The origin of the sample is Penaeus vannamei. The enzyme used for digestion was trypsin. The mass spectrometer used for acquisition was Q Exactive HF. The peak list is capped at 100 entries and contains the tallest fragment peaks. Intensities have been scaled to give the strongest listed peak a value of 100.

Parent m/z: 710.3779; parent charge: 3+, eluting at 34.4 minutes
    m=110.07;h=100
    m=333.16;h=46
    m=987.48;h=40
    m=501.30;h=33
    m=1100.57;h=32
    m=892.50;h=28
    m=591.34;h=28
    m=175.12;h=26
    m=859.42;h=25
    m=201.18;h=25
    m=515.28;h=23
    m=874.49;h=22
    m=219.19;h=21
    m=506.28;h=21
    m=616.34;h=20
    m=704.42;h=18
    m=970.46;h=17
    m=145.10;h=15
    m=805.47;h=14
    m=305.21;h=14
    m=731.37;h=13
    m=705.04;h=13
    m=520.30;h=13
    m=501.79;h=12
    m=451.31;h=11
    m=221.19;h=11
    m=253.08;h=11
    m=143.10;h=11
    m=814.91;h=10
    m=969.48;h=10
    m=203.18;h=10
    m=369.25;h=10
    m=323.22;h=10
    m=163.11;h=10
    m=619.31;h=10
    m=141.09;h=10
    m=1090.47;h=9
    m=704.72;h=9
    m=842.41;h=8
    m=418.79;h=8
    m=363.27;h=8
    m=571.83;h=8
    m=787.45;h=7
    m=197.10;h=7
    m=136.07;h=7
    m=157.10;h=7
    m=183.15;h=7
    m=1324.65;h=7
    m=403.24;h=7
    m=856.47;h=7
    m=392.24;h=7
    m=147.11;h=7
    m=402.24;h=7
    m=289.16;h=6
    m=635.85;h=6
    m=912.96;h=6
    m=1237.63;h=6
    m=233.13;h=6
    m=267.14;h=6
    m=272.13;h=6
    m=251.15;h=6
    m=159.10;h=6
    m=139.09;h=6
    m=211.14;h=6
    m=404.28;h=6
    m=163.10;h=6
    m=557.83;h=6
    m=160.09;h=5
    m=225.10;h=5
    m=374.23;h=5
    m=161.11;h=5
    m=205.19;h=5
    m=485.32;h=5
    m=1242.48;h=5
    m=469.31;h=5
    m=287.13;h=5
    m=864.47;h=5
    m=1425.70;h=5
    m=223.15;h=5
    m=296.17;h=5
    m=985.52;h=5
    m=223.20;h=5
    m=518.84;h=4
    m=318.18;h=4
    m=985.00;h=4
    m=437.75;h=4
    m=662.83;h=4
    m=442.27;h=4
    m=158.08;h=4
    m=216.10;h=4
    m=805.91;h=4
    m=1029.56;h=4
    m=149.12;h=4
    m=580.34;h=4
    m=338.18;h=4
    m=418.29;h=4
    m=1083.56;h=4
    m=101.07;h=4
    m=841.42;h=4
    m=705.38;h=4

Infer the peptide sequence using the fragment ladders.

Precursor: m/z 710.3779; charge: 3+; neutral mass: 2128.112 Da.

Reading from the C-terminal end, the y series starts at water plus a proton (19.018):
y1 175.12: +156.10 = R
y2 289.16: +114.04 = N
y3 402.24: +113.08 = L/I
y5 616.34: +214.10 = possibly D + V (order not shown)
y6 731.37: +115.03 = D
y7 859.42: +128.05 = Q
y8 987.48: +128.06 = Q
y9 1100.57: +113.09 = L/I
y10 1237.63: +137.06 = H
y11 1324.65: +87.02 = S
y12 1425.70: +101.05 = T
End of the y ladder to MH+: 703.42 = a stretch that the mass alone does not identify

b ions read from the N-terminal end; the starting point is a proton (1.007):
b1 392.24: +391.23 = S with the terminal +304.21
b2 520.30: +128.06 = Q
b3 591.34: +71.04 = A
b4 704.42: +113.08 = L/I
b5 805.47: +101.05 = T
b6 892.50: +87.03 = S
b7 1029.56: +137.06 = H

Partial sequence: [+304.2054]-SQALTSHLQQD(214.10 Da)LNR. L stands for leucine or isoleucine, which have the same mass.

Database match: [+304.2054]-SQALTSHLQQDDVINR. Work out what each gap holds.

214.10: DV, 214.095 by calculation
Peptide mass: 2128.118 Da (calculated).

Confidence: near certain
Peak identities: y1 (175.12); y2 (289.16); y3 (402.24); y5 (616.34); y6 (731.37); y7 (859.42); y8 (987.48); y9 (1100.57); y10 (1237.63); y10^2+ (619.31); y11 (1324.65); y11^2+ (662.83); y12 (1425.70); b1 (392.24); b2 (520.30); b3 (591.34); b4 (704.42); b5 (805.47); b6 (892.50); b7 (1029.56); b7^2+ (515.28); b8^2+ (571.83); b9^2+ (635.85); b12^2+ (814.91); y2-17 (272.13); y7-18 (841.42); y8-18 (969.48); y8-17 (970.46); b5-18 (787.45); b6-18 (874.49); b7-18^2+ (506.28); b12-18^2+ (805.91); int. SH-28 (197.10); int. HL-28 (223.15); int. SH (225.10); int. HL (251.15); int. SHL (338.18); imm(Q) (101.07); imm(H) (110.07)